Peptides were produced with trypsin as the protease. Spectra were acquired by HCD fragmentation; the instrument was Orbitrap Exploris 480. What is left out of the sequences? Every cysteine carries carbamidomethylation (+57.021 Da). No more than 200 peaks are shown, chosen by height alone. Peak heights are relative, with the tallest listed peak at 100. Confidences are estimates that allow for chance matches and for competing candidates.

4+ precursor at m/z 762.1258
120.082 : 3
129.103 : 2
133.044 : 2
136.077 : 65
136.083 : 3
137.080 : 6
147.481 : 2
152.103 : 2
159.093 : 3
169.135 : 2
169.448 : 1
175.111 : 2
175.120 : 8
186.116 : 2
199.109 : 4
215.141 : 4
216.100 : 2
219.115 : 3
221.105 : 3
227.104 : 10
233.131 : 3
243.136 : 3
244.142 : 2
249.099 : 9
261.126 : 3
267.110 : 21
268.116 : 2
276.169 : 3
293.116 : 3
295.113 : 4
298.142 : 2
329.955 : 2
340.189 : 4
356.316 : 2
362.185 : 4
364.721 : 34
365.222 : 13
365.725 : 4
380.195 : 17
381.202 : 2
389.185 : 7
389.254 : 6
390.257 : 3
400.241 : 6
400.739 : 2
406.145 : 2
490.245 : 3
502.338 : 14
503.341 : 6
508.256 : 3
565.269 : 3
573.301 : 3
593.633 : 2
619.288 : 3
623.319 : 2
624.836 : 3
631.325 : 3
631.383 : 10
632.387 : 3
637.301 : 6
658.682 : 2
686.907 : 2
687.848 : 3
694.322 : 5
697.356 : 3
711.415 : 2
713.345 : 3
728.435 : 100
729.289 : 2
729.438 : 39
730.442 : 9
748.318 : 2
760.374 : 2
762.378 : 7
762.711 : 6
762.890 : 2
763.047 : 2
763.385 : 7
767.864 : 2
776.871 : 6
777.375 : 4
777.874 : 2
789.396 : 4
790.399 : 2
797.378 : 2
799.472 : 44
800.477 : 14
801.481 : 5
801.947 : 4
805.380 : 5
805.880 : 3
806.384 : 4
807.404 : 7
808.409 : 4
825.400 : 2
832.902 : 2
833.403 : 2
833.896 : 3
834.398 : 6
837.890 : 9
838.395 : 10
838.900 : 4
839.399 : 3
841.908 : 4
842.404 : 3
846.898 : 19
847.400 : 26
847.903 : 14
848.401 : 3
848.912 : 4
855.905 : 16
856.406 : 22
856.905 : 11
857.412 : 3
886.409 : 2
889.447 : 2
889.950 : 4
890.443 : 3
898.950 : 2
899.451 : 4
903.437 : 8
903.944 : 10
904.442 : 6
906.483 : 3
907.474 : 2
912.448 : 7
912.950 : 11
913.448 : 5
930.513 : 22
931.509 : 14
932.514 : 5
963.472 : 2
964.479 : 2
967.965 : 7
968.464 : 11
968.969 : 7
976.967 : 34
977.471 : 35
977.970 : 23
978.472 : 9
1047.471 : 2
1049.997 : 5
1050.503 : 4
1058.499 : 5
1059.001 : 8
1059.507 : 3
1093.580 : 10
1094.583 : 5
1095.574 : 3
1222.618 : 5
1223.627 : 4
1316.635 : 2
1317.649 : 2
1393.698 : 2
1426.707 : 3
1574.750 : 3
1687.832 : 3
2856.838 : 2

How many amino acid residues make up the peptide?
Peptide length = 26 residues.

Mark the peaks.
120.082 -> imm. F, 133.044 -> imm. C(cam), 136.077 -> imm. Y, 137.080 -> imm. Y 13C, 175.120 -> y1, 199.109 -> internal PE-CO, 215.141 -> internal TI, 227.104 -> internal PE, 243.136 -> internal IE, 249.099 -> b2-H2O, 267.110 -> b2, 268.116 -> b2 13C, 276.169 -> y2, 293.116 -> internal EY, 295.113 -> internal YM, 298.142 -> internal APE, 340.189 -> internal PEI, 362.185 -> b3-H2O, 364.721 -> y6++, 365.222 -> y6++ 13C, 365.725 -> y6++ 13C2, 380.195 -> b3, 389.254 -> y3, 390.257 -> y3 13C, 400.241 -> y7++, 400.739 -> y7++ 13C, 490.245 -> b4-H2O, 502.338 -> y4, 503.341 -> y4 13C, 508.256 -> b4, 619.288 -> b5-H2O, 623.319 -> b11++, 631.383 -> y5, 632.387 -> y5 13C, 637.301 -> b5, 687.848 -> b12-H2O++, 694.322 -> b6, 711.415 -> y6-NH3, 728.435 -> y6, 729.438 -> y6 13C, 730.442 -> y6 13C2, 767.864 -> b13-H2O++, 776.871 -> b13++, 777.375 -> b13++ 13C, 777.874 -> b13++ 13C2, 789.396 -> b7-H2O, 790.399 -> b7-H2O 13C, 799.472 -> y7, 800.477 -> y7 13C, 801.481 -> y7 13C2, 805.380 -> b14++, 805.880 -> b14++ 13C, 806.384 -> b14++ 13C2, 807.404 -> b7, 808.409 -> b7 13C, 846.898 -> b15-H2O++, 847.400 -> b15-NH3++, 847.903 -> b15-NH3++ 13C, 848.401 -> b15-NH3++ 13C2, 855.905 -> b15++, 856.406 -> b15++ 13C, 856.905 -> b15++ 13C2, 857.412 -> b15++ 13C3, 889.447 -> y23+++, 903.437 -> b16-H2O++, 903.944 -> b16-NH3++, 904.442 -> b16-NH3++ 13C, 906.483 -> b8, 912.448 -> b16++, 912.950 -> b16++ 13C, 913.448 -> b16++ 13C2, 930.513 -> y8, 931.509 -> y8 13C, 932.514 -> y8 13C2, 967.965 -> b17-H2O++, 968.464 -> b17-NH3++, 968.969 -> b17-NH3++ 13C, 976.967 -> b17++, 977.471 -> b17++ 13C, 977.970 -> b17++ 13C2, 978.472 -> b17++ 13C3, 1049.997 -> b18-NH3++, 1050.503 -> b18-NH3++ 13C, 1058.499 -> b18++, 1059.001 -> b18++ 13C, 1059.507 -> b18++ 13C2, 1093.580 -> y9, 1094.583 -> y9 13C, 1222.618 -> y10, 1223.627 -> y10 13C

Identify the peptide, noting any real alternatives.
- EHIQEGIVTHTFCGTIEYMAPEILTR, probability 99%

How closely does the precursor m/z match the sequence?
The calculated m/z equals 762.1257; accordingly, the error equals +0.2 ppm.

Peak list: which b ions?
b2, b3, b4, b5, b6, b7, b8, b11, b13, b14, b15, b16, b17 and b18.